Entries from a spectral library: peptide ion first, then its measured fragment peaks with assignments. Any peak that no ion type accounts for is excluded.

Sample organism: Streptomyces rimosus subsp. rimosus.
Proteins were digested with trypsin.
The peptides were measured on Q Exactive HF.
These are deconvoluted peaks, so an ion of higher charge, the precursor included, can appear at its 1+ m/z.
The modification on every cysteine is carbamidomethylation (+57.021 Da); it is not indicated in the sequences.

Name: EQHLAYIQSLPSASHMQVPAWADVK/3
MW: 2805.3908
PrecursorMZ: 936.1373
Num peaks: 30
246.182 33 y2
251.151 15 HL internal
361.209 9 y3
377.157 31 b3-H2O
395.167 59 b3
432.246 13 y4
490.239 18 b4-H2O
508.254 23 b4
541.242 25 PAWAD internal
561.279 14 b5-H2O
579.291 26 b5
618.329 10 y5
724.341 12 b6-H2O
742.355 27 b6
786.417 88 y7
855.435 14 b7
885.486 10 y8
983.499 9 b8
996.520 12 y9-NH3
1013.547 13 y9
1052.518 20 b9-H2O
1144.588 20 y10
1165.591 17 b10-H2O
1183.621 12 b10
1281.644 20 y11
1623.797 100 y15
1736.870 8 y16
1934.950 12 y18-NH3
2228.116 8 y20
2299.144 17 y21
ID confidence: 99%

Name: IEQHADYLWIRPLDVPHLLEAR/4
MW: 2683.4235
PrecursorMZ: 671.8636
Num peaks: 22
197.129 12 VP internal
209.105 12 HA internal
215.139 25 a2
235.120 13 PH internal
243.134 15 b2
246.157 38 y2
375.199 11 y3
488.285 51 y4
601.369 77 y5
738.429 72 y6
772.095 11 y19(3+)
835.481 40 y7
934.550 18 y8
996.065 11 y16(2+)
1342.718 10 p(2+)
1714.985 34 y14
1750.895 100 b14
1828.075 16 y15
1849.962 63 b15
2177.189 69 y18
2425.290 46 y20-NH3
2553.353 15 y21-H2O
ID confidence: 99%

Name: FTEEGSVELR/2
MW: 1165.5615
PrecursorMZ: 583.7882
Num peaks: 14
86.097 74 immonium L/I
102.056 19 immonium E
112.088 17 immonium R-NH3
120.081 100 immonium F
158.093 27 y1-NH3
175.119 91 y1
221.129 42 a2
231.116 21 b2-H2O
249.124 21 b2
288.204 24 y2
660.370 64 y6
789.412 43 y7
918.454 60 y8
1019.505 24 y9
ID confidence: 99%